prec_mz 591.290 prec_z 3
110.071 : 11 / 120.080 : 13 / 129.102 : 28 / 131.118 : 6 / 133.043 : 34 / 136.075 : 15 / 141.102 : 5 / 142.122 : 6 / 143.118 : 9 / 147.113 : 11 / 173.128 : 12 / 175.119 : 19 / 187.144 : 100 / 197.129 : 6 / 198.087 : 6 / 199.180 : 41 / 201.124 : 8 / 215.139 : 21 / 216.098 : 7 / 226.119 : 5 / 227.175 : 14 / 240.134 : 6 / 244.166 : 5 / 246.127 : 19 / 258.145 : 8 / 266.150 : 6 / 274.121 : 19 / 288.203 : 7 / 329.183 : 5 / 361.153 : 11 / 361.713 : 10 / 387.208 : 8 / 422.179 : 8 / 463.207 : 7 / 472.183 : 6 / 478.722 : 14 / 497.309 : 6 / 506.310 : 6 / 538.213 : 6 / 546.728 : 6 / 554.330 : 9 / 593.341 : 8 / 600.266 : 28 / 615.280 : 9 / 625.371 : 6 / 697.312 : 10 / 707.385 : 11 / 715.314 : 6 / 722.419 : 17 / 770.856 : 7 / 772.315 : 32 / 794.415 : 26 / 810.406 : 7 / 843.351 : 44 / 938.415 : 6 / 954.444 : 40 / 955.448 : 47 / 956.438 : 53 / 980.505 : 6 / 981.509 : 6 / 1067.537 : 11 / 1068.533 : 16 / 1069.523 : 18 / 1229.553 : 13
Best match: TLQSIC[Carbamidomethyl]ILAGDHC[Carbamidomethyl]QR
Conf.: 99%
Other possibilities: none found
Chemical formula: C72H122N24O24S2 | Matched intensity: 59% | Cleavages seen: 9 of 14 | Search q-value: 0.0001 | Source protein: B-TFIID TATA-box binding protein associated factor 1 (Btaf1, E9QAE3) | Protein's organism: Mus musculus
Peak annotations:
175.119  y1+ +R
463.207  y3+ +C[Carbamidomethyl]Q
600.266  y4+ +H
772.315  y6+ +GD
843.351  y7+ +A
422.179  y7++
956.438  y8+ +L
478.722  y8++
1069.523  y9+ +I
1229.553  y10+ +C[Carbamidomethyl]
615.280  y10++
215.139  b2+ +TL
770.856  y13-NH3++
197.129  b2-H2O+
187.144  a2+
173.128  internal-SI-CO
198.087  internal-QS-H2O
199.180  internal-IL-CO
201.124  internal-SI
216.098  internal-QS
227.175  internal-IL
246.127  internal-IC[Carbamidomethyl]-CO
274.121  internal-IC[Carbamidomethyl]
329.183  internal-LQS
361.153  internal-SIC[Carbamidomethyl]
387.208  internal-IC[Carbamidomethyl]I
110.071  H immonium
133.043  C(cam) immonium
Likely also present: MEKPPAPPSLPAGPPGVK [z=3] - y1+ 147.113, y5+ 497.309, y6+ 554.330, y7+ 625.371, y8+ 722.419

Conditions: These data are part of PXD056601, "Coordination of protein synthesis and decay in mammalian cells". The analysed material came from Mus musculus. Proteins were cut into peptides with trypsin. For these measurements the instrument was Orbitrap Exploris 480 and fragmentation was done by HCD.